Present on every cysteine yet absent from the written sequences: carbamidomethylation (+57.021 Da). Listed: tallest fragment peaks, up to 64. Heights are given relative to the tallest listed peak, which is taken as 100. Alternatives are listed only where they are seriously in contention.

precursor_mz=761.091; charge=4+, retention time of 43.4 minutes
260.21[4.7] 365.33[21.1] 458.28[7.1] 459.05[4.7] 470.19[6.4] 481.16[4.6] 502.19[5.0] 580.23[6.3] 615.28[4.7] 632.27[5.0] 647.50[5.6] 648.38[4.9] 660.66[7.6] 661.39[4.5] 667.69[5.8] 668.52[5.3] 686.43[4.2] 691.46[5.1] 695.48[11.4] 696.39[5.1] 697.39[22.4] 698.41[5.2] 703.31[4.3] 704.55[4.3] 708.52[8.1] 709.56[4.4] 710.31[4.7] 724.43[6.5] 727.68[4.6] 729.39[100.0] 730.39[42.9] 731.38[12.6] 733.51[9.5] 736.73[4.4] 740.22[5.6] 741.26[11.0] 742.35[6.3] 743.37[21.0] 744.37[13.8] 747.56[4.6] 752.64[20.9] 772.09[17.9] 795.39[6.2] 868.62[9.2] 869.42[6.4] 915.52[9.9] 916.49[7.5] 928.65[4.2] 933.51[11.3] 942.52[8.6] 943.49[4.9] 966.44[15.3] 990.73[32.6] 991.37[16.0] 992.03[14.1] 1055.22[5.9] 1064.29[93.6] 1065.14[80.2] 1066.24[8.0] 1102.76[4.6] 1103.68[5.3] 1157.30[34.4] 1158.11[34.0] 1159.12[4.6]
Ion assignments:
729.39,y6
1064.29,b18^2+
730.39,y6 isotope
1157.30,b19^2+
990.73,b17^2+
365.33,y6^2+
772.09,b19^3+
741.26,b6
915.52,y7
868.62,b15^2+
916.49,y7 isotope
458.28,y7^2+
742.35,b6 isotope
632.27,y5
260.21,y2
615.28,y5-NH3
1102.76,y18^2+
Interpretation: HEMVDEPPVVCSHFAEDFWPEQDIK
Confidence in the match: highly likely
Calculated monoisotopic mass: 3040.3371 Da | Explained intensity: 47% | Backbone bonds with an ion: 8 of 24 | Measured neutral mass: 3040.335 Da | Order not shown by the fragments: H1-E6, P8-A15, E16-D17, E21-D23, I24-K25

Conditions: Synthetic tryptic peptide pools, 1 h LC gradient, Orbitrap Fusion Lumos, DDA with HCD, ion trap CID, ETD fragmentation methods. Sample details: run type: standard; material: synthetic tryptic peptide pool. Dissociation method: CID. Expect fragment mass errors of up to 0.5 m/z. The peptides are synthetic standards.